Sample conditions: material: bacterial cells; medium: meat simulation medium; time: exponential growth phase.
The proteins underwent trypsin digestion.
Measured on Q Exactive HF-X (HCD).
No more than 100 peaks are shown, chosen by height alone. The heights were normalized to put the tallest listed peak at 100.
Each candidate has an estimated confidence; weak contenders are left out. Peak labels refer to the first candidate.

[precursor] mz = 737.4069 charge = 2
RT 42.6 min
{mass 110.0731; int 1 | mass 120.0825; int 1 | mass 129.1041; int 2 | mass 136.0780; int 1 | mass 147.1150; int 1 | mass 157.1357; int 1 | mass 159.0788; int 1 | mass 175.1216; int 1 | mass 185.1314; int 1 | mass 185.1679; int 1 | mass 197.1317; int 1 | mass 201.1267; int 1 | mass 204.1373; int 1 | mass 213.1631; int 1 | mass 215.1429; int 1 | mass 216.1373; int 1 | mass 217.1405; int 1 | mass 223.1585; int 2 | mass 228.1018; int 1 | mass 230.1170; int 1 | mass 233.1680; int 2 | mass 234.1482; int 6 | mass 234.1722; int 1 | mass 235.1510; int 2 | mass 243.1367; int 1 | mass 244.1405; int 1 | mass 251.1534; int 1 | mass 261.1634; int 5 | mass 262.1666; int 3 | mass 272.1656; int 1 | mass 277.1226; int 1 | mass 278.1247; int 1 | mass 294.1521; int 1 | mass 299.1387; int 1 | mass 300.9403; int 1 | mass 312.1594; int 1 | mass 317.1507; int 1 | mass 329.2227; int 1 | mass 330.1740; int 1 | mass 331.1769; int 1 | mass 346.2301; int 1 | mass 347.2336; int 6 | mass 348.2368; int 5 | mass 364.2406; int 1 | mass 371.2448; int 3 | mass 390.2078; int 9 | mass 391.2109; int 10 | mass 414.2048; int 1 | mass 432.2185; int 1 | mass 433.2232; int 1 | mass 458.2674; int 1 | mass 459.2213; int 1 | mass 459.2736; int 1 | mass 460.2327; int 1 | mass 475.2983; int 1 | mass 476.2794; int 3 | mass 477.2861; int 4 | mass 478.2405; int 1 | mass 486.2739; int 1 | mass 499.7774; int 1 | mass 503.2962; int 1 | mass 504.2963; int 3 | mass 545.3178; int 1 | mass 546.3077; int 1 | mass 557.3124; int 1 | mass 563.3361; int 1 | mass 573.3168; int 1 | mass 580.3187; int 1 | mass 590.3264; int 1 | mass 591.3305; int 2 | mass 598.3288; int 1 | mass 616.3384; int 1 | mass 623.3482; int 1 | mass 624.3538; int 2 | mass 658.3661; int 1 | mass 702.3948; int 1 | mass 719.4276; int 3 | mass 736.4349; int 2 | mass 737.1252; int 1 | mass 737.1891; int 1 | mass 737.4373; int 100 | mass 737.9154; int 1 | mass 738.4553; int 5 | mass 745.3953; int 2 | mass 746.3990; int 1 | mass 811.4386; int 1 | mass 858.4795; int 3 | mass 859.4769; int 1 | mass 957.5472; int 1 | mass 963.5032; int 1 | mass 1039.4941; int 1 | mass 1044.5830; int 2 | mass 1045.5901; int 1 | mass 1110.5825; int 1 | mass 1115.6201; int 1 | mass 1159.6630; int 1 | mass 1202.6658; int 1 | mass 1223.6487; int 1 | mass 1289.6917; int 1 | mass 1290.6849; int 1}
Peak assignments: a2+ = 157.1357, y1+ = 175.1216, b2+ = 185.1314, b3+ = 272.1656, y3+ = 371.2448, y4+ = 486.2739, y5+ = 557.3124, b7-H2O+ = 598.3288, b7+ = 616.3384, y6+ = 658.3661, y7+ = 745.3953, y7+ M+1 = 746.3990, y8+ = 858.4795, y8+ M+1 = 859.4769, y9+ = 957.5472, y10+ = 1044.5830, y10+ M+1 = 1045.5901, y11+ = 1115.6201, y12+ = 1202.6658, y13+ = 1289.6917, y13+ M+1 = 1290.6849
ID: IASSASVISTADPVR - high, 99%
Bonds covered: 12 of 14
Precursor neutral mass: 1472.799 Da
Order taken from the database: I1-A2, P13-V14